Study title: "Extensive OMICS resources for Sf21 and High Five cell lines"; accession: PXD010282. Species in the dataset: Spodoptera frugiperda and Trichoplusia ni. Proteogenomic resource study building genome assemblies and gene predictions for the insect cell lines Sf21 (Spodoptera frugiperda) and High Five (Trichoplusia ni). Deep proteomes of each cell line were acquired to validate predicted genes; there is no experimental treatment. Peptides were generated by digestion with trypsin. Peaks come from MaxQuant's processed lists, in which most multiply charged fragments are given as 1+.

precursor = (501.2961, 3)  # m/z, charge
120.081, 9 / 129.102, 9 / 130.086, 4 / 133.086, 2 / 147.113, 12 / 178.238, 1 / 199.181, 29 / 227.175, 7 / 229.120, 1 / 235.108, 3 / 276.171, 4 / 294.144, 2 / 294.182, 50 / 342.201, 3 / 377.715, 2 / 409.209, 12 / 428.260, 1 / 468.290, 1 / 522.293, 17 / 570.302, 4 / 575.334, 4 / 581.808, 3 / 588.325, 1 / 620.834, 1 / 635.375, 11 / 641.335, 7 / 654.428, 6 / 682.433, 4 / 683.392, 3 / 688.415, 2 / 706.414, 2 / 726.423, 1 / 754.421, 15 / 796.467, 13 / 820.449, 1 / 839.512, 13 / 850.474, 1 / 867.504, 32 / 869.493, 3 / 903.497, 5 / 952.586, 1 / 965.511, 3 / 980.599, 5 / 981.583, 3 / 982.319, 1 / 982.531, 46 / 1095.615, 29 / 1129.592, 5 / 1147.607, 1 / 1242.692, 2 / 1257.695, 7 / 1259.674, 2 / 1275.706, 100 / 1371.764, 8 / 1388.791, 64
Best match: IILRGENAILDFK
Confidence in the match: tentative
Also possible: IILRGENALLDFK [tentative]
Measured neutral mass: 1500.866 Da
Peak annotations (first sequence):
120.081	imm F
129.102	y1-H2O
130.086	y1-NH3
147.113	y1
199.181	a2
227.175	b2
229.120	int LD
276.171	y2-H2O
294.182	y2
342.201	int ILD
409.209	y3
522.293	y4
635.375	y5
706.414	y6
796.467	b7
839.512	a8
850.474	b8-NH3
867.504	b8
980.599	b9
1257.695	y11-H2O
1275.706	y11
1371.764	y12-NH3
1388.791	y12